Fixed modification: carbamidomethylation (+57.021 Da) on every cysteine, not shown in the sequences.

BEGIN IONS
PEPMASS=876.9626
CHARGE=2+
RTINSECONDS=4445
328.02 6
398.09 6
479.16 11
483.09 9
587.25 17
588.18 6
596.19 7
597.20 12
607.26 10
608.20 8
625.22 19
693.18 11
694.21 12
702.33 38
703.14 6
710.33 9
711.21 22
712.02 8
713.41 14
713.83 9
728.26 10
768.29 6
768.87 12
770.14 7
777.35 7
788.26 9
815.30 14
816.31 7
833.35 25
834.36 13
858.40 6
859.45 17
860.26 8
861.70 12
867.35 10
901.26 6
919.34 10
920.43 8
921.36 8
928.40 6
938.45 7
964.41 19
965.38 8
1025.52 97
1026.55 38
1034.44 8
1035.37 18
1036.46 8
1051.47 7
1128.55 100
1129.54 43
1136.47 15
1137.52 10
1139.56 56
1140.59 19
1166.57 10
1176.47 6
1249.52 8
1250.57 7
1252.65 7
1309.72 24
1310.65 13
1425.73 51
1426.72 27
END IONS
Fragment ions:
- y5, 587.25
- y6, 702.33
- y7, 815.30
- y8, 928.40
- y9, 1025.52
- y10, 1139.56
- y11, 1252.65
- y12, 1309.72
- y14^2, 768.87
- b7, 728.26
- b9, 938.45
- b10, 1051.47
- b11, 1166.57
- b5-H2O, 483.09
- b6-H2O, 596.19
- b6-NH3, 597.20
- b7-H2O, 710.33
- b7-NH3, 711.21
- b9-NH3, 921.36
- b10-NH3, 1034.44
- y5 isotope, 588.18
- y6 isotope, 703.14
- y7 isotope, 816.31
- y9 isotope, 1026.55
- y10 isotope, 1140.59
- y12 isotope, 1310.65
Match: ESNLGLNPIIDGQNLR
Confidence in the match: high
Molecular formula: C74H125N23O26; Calculated mass: 1751.9166 Da; Precursor error: -3.4 ppm; Bond coverage: 9 of 15; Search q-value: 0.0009; From protein: Ribosome-recycling factor (frr, A0A4Q1TSC1); Neutral mass: 1751.911 Da; Order taken from the database: E1-S2, N3-L4, G12-R16

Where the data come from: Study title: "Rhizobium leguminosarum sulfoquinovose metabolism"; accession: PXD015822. Organism: Rhizobium cf. leguminosarum. Experimental condition: material: whole cell lysate; treatment: sulfoquinovose. Proteins were subjected to digestion with trypsin. Instrument: LTQ Orbitrap Elite; fragmentation: CID. The fragment scans are low resolution (about ±0.5 m/z).